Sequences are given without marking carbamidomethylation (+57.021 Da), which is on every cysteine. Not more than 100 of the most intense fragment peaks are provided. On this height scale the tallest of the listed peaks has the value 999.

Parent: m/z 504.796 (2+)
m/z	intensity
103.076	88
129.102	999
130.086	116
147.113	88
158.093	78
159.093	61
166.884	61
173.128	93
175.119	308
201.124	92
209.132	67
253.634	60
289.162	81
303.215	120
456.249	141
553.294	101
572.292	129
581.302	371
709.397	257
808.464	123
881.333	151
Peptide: VTVKYDRK
Confidence: 99%
Molecular formula: C45H77N13O13
Theoretical neutral mass: 1007.5764 Da
Neutral mass: 1007.577 Da
Residues the ladder does not order: V1-T2, Y5-D6
Ions assigned:
m/z 129.10: y1-H2O
m/z 581.30: y4
m/z 709.40: y5
m/z 808.46: y6
m/z 303.22: y2
m/z 130.09: y1-NH3
m/z 173.13: a2
m/z 201.12: b2
m/z 147.11: y1

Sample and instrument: The sample was sourced from Homo sapiens. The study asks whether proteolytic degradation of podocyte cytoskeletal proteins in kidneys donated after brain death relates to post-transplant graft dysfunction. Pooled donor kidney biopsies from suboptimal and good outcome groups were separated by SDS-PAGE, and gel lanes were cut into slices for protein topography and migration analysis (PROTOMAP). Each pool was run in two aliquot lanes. The sample: run type: fraction series; material: kidney cortex biopsy, pooled; fraction: gel slice 20. The digestion used trypsin. These spectra were measured on Q Exactive HF.